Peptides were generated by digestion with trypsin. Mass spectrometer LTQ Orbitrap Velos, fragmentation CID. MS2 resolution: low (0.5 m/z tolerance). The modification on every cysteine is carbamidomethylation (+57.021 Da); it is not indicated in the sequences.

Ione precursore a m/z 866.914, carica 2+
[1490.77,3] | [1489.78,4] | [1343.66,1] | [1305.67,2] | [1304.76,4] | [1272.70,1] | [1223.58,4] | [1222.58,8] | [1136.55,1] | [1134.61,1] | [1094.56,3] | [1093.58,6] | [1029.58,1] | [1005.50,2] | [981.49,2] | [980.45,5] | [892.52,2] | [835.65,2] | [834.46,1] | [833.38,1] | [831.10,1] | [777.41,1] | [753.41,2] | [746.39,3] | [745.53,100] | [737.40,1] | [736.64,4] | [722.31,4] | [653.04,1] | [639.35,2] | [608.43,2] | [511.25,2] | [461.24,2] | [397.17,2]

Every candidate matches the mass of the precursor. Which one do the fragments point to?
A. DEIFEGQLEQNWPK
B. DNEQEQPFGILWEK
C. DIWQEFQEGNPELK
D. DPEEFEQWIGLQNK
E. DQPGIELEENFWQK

E fits best. Matched b and y ion counts: 1 for A, 2 for B, 0 for C, 0 for D and 11 for E.

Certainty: 99%
Fragment matches: 745.53 -> y12 2+, 1222.58 -> y9, 1093.58 -> y8, 980.45 -> y7, 1223.58 -> y9 iso1, 1489.78 -> y12, 722.31 -> y5, 1490.77 -> y12 iso1, 1094.56 -> y8 iso1, 461.24 -> y3, 981.49 -> y7 iso1, 753.41 -> b7, 511.25 -> b5